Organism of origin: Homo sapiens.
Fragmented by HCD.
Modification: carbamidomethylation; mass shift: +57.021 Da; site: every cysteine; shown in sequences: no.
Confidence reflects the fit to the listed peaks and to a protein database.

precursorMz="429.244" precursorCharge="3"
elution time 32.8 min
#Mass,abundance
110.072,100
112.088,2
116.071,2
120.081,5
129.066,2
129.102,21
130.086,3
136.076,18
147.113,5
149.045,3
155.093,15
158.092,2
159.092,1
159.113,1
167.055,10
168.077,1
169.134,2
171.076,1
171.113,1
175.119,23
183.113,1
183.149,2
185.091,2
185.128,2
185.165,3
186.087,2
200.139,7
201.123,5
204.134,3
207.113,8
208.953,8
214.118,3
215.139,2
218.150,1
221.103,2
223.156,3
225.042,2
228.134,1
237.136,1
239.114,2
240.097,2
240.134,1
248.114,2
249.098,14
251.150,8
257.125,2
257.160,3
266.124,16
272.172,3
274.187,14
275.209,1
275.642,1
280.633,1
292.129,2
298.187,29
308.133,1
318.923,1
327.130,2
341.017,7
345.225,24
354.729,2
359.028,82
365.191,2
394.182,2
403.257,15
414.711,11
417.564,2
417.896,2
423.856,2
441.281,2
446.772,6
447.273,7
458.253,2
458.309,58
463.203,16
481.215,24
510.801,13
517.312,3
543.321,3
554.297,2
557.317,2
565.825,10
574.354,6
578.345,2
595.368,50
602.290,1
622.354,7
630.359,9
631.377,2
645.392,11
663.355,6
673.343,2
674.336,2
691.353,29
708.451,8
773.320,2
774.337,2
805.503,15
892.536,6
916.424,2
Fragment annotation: [(175.119, "y1 +R"), (274.187, "y2 +V"), (345.225, "y3 +A"), (458.309, "y4 +L"), (595.368, "y5 +H"), (298.187, "y5 2+"), (708.451, "y6 +L"), (354.729, "y6 2+"), (805.503, "y7 +P"), (403.257, "y7 2+"), (892.536, "y8 +S"), (446.772, "y8 2+"), (510.801, "y10 2+ +GA"), (266.124, "b2 +HQ"), (394.182, "b4 +GA"), (481.215, "b5 +S"), (691.353, "b7 +PL"), (414.711, "b8 2+ +H"), (158.092, "y1-NH3"), (257.160, "y2-NH3"), (441.281, "y4-NH3"), (578.345, "y5-NH3"), (565.825, "y11-H2O 2+"), (248.114, "b2-H2O"), (249.098, "b2-NH3"), (463.203, "b5-H2O"), (280.633, "b6-H2O 2+"), (673.343, "b7-H2O"), (663.355, "a7"), (129.066, "int. GA"), (171.113, "int. AV"), (185.091, "int. SP"), (185.128, "int. LA"), (186.087, "int. QG"), (223.156, "int. LH-CO"), (251.150, "int. LH"), (257.125, "int. QGA"), (110.072, "imm H"), (112.088, "imm R-NH3")]
Sequences that fit:
1. HQGASPLHLAVR, 0.99
PTMs: none
Chemical formula: C56H92N20O15
Bond coverage: 9 of 11
Source protein: Ankyrin repeat and death domain-containing protein 1A (ANKDD1A, Q495B1)
Residues: 289-300
Measured neutral mass: 1284.710 Da